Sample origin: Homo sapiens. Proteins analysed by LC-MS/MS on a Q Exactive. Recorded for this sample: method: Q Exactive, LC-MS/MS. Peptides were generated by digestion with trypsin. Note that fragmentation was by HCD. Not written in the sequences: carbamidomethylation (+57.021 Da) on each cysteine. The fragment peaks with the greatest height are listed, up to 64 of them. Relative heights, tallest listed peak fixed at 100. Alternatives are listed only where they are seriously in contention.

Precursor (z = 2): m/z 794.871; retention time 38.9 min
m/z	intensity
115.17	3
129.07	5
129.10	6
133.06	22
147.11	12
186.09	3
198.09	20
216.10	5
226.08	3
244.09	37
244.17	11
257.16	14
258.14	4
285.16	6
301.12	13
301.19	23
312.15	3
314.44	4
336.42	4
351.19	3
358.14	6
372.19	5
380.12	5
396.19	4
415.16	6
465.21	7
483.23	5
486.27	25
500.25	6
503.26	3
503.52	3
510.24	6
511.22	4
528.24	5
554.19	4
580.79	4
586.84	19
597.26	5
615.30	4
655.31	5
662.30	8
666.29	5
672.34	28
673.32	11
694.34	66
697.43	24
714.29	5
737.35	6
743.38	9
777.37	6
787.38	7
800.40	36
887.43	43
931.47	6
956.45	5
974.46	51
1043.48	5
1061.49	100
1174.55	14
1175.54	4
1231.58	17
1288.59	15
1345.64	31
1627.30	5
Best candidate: N(+0.98)QGGGLSSSGAGEGQGPK
Certainty: probable
Close rivals: NQ(+0.98)GGGLSSSGAGEGQGPK, outside chance
PTMs: deamidation on N1; Calculated mass: 1587.7125 Da; Intensity explained: 64%; From protein: Bifunctional glutamate/proline--tRNA ligase (EPRS1, P07814); Taxon: Homo sapiens; Neutral mass: 1587.727 Da
Ion assignments for the first candidate: 1061.49: y12, 974.46: y11, 887.43: y10, 244.09: b2, 800.40: y9, 1345.64: y16, 672.34: y7, 486.27: y5, 301.19: y3, 1231.58: y14, 301.12: b3, 147.11: y1, 673.32: y16 2+, 244.17: y2, 743.38: y8, 285.16: internal-GGGL, 358.14: b4, 737.35: y17 2+, 129.10: y1-H2O, 415.16: b5, 510.24: b6-H2O, 500.25: a6, 655.31: y7-NH3, 1043.48: y12-H2O, 129.07: internal-GA, 216.10: a2, 528.24: b6, 597.26: b7-H2O, 956.45: y11-H2O, 511.22: b6-NH3, 258.14: internal-GLS, 615.30: y6, 186.09: internal-QG, 226.08: b2-H2O